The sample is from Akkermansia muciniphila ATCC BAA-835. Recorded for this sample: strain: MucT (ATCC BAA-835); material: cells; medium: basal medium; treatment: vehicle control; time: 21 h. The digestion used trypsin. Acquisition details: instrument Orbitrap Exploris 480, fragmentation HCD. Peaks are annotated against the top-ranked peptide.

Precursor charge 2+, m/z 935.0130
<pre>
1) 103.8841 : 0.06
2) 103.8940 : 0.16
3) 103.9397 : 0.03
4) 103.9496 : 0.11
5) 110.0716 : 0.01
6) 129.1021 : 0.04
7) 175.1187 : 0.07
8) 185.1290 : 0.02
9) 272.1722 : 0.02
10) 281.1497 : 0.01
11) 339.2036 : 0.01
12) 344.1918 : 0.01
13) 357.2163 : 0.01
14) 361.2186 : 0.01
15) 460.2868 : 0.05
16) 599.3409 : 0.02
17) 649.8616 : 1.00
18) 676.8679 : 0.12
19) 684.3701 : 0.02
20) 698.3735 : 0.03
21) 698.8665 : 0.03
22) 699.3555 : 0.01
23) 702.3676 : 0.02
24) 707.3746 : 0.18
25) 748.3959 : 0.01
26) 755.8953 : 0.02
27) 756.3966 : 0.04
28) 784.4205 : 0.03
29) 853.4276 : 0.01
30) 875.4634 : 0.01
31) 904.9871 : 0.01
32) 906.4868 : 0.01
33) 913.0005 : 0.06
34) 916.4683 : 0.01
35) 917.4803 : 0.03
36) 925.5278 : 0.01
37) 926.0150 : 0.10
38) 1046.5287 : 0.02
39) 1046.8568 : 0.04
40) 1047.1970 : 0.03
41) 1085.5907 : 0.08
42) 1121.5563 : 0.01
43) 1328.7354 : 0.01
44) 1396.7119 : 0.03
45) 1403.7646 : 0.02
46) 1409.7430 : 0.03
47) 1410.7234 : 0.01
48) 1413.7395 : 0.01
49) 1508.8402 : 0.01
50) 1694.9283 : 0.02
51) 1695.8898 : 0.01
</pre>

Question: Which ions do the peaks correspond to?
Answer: 649.8616 y12++ | 707.3746 y13++ | 926.0150 precursor-H2O++ | 1085.5907 y10+ | 175.1187 y1+ | 460.2868 y4+ | 756.3966 y7-H2O+ | 1409.7430 b14+ | 698.8665 y13-NH3++ | 784.4205 b8+ | 1396.7119 y13-NH3+ | 698.3735 y13-H2O++ | 185.1290 b2+ | 1694.9283 b17+ | 339.2036 b4-H2O+ | 875.4634 y8+ | 1413.7395 y13+ | 361.2186 y3+ | 344.1918 y3-NH3+ | 748.3959 y14-NH3++ | 357.2163 b4+

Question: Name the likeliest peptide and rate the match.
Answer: IAATVN[Deamidated]GRPITANEVSVR 99%